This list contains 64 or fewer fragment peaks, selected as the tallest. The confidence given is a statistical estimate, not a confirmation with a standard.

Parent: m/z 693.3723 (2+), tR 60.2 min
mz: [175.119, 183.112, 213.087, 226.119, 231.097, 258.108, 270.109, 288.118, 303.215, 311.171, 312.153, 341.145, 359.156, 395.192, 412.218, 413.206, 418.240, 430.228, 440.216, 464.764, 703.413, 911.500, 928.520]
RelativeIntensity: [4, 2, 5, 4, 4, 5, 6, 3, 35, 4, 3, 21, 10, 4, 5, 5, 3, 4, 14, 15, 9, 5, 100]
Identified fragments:
| m/z | ion |
|---|---|
| 175.119 | y1 |
| 213.087 | internal ET-H2O |
| 226.119 | internal PQ |
| 231.097 | internal ET |
| 258.108 | b3 |
| 270.109 | internal GET-H2O |
| 288.118 | internal GET |
| 303.215 | y2 |
| 341.145 | b4-H2O |
| 359.156 | b4 |
| 418.240 | y3 |
| 440.216 | b5-H2O |
| 464.764 | y8²⁺ |
| 703.413 | y6 |
| 911.500 | y8-NH3 |
| 928.520 | y8 |
Putative peptide: AGETVPQATLDKR
Confidence: 99%
Formula: C58H100N18O21
Monoisotopic mass: 1384.7310 Da
Explained intensity: 90%
Backbone bonds with an ion: 7 of 12
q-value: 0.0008
Order taken from the database: A1-E3, P6-Q7, A8-L10

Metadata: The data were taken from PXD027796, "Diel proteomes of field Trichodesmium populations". Recorded for this sample: organism: Trichodesmium; material: colonies of mixed morphology; setting: open ocean surface, subtropical Atlantic; extract: SDS protein extract, tryptic digest. Protease for the digest: trypsin. The mass spectrometer used for acquisition was Q Exactive HF.